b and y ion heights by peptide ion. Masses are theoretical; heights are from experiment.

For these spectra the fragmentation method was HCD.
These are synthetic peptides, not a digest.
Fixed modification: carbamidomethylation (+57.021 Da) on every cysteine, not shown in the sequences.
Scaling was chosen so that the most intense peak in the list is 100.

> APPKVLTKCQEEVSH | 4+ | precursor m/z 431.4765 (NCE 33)
[
156.077 : 100 = y1;
243.109 : 53 = y2;
518.936 : 38 = y13+++;
665.327 : 28 = y11++;
551.287 : 25 = y14+++;
559.251 : 25 = y9++;
169.097 : 23 = b2;
615.793 : 20 = y10++;
342.177 : 14 = y3;
888.352 : 14 = y7;
471.220 : 13 = y4;
508.727 : 13 = y8++;
729.375 : 13 = y12++;
600.262 : 12 = y5;
486.585 : 9 = y12+++;
728.321 : 6 = y6;
444.679 : 5 = y7++;
777.901 : 5 = y13++;
1016.447 : 5 = y8;
1117.494 : 5 = y9;
691.361 : 3 = b12++;
493.313 : 2 = b5;
1230.578 : 2 = y10
]

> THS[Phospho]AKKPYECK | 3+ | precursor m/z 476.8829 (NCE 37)
[
696.302 : 100 = y5;
307.143 : 60 = y2;
239.114 : 58 = b2;
599.249 : 49 = y4;
348.655 : 36 = y5++;
147.113 : 31 = y1;
436.186 : 27 = y3;
824.397 : 8 = y6
]

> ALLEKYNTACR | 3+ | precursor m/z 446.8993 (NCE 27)
[
577.785 : 100 = y9++;
456.721 : 36 = y7++;
784.341 : 33 = y6;
521.243 : 27 = y8++;
185.128 : 23 = b2;
621.277 : 19 = y5;
912.436 : 12 = y7;
406.187 : 9 = y3;
507.234 : 9 = y4;
634.327 : 7 = y10++;
175.119 : 6 = y1;
335.150 : 4 = y2;
1041.478 : 3 = y8
]

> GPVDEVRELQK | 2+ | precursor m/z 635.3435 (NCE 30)
[
1016.537 : 100 = y8;
155.081 : 99 = b2;
995.516 : 70 = b9;
147.113 : 58 = y1;
1123.574 : 51 = b10;
901.510 : 46 = y7;
508.772 : 36 = y8++;
1115.605 : 34 = y9;
369.177 : 31 = b4;
275.171 : 28 = y2;
673.399 : 28 = y5;
254.150 : 27 = b3;
882.432 : 24 = b8;
606.833 : 23 = y10++;
772.468 : 18 = y6;
558.306 : 17 = y9++
]

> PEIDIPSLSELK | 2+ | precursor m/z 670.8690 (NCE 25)
[
773.440 : 100 = y7;
227.103 : 57 = b2;
1114.635 : 55 = y10;
455.214 : 38 = b4;
1001.551 : 36 = y9;
568.298 : 34 = b5;
340.187 : 20 = b3;
886.524 : 17 = y8;
1243.678 : 12 = y11;
260.197 : 5 = y2;
476.271 : 4 = y4;
147.113 : 3 = y1;
676.388 : 3 = y6;
1081.541 : 3 = b10;
665.350 : 1 = b6;
1194.625 : 1 = b11
]

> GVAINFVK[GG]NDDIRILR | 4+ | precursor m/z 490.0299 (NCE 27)
[
808.947 : 100 = y12++;
335.740 : 74 = y5++;
628.857 : 63 = y9++;
678.391 : 54 = y10++;
751.926 : 49 = y11++;
539.634 : 45 = y12+++;
157.097 : 42 = b2;
601.008 : 42 = y14+++;
507.788 : 28 = y8++;
577.328 : 18 = y13+++;
228.134 : 16 = b3;
501.619 : 14 = y11+++;
393.253 : 5 = y6++;
452.597 : 5 = y10+++;
175.119 : 4 = y1;
419.574 : 4 = y9+++;
670.472 : 4 = y5;
450.767 : 3 = y7++;
602.330 : 3 = b6;
595.000 : 2 = b15+++;
341.218 : 1 = b4;
401.287 : 1 = y3;
557.306 : 1 = b14+++;
785.499 : 1 = y6;
865.489 : 1 = y13++
]